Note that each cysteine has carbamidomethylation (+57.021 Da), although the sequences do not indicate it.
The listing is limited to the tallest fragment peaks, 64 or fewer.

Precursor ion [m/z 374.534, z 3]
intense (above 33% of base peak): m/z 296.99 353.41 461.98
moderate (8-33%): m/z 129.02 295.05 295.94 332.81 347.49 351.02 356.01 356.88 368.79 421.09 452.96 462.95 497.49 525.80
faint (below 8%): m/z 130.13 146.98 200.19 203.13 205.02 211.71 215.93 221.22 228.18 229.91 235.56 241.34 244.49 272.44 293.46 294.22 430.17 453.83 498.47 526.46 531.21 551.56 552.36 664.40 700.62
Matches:
  AKEELEKM[Oxidation]K | 99%
Modified residues: oxidation on M8
Matched intensity: 31%
Backbone bonds with an ion: 4 of 8
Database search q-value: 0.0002
Species: Homo sapiens
What each peak is:
- 129.02: y(1)-H2O
- 200.19: b(2)
- 229.91: b(4)++
- 294.22: y(2)
- 332.81: y(5)++
- 351.02: b(6)++ or y(8)+++
- 368.79: prec-H2O+++
- 452.96: y(7)-H2O++
- 461.98: y(7)++
- 525.80: y(8)++
- 664.40: y(5)

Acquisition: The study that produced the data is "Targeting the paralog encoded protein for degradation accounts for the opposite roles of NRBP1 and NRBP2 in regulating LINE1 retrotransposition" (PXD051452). This sample is of Homo sapiens origin. The study asks how the paralogous pseudokinases NRBP1 and NRBP2 regulate LINE1 retrotransposition. Endogenous NRBP1/2 was immunoprecipitated from MCF-7 cells with an antibody recognising both proteins and compared with a normal rabbit IgG control, in three replicates, to define the interactome. Sample details: strain: MCF-7; material: cells; extract: immunoprecipitate, in-gel trypsin digest. Cleavage enzyme: trypsin. Fragment masses are of low resolution, good to about 0.5 m/z.